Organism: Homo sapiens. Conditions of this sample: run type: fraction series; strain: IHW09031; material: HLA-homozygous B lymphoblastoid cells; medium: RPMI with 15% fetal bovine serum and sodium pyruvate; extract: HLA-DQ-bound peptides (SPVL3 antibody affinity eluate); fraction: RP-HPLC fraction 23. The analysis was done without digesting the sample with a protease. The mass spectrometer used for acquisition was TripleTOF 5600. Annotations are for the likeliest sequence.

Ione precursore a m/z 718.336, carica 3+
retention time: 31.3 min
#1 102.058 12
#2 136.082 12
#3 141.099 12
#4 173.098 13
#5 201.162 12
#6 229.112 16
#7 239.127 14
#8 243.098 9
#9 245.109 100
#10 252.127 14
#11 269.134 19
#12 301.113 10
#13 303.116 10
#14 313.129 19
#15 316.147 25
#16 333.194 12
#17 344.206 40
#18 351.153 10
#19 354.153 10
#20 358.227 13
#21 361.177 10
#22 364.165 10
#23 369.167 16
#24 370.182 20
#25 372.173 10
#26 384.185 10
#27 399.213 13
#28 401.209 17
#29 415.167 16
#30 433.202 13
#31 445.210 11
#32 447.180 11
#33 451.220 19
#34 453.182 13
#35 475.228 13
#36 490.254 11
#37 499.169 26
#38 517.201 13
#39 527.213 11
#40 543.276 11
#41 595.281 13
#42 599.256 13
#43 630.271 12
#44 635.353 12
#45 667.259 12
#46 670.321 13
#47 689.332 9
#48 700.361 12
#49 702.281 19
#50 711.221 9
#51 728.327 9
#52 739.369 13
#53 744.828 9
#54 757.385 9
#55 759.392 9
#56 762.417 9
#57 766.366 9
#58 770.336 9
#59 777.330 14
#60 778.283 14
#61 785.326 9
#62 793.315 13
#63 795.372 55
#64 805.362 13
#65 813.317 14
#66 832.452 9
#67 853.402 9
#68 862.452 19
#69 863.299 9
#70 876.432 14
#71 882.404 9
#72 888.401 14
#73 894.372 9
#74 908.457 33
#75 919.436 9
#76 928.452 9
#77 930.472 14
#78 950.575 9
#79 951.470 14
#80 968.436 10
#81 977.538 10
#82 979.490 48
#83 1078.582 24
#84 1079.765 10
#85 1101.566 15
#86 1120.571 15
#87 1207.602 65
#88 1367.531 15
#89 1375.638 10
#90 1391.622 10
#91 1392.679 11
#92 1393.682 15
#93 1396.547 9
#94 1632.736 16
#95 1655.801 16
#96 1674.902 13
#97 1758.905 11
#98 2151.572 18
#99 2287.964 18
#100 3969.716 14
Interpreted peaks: 333.194 is b3, 490.254 is b9++, 527.213 is y5-NH3, 795.372 is b7, 853.402 is b15-H2O++, 882.404 is b16-NH3++, 908.457 is b8, 979.490 is b9, 1207.602 is b11, 1393.682 is b12
Possible peptides:
- KGFYPSDIAVEWESNGQPE [fairly confident]
Mods: none
Formula: C97H137N23O33
Theoretical neutral mass: 2151.9749 Da
Backbone bonds with an ion: 6 of 18
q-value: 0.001
Observed mass: 2151.986 Da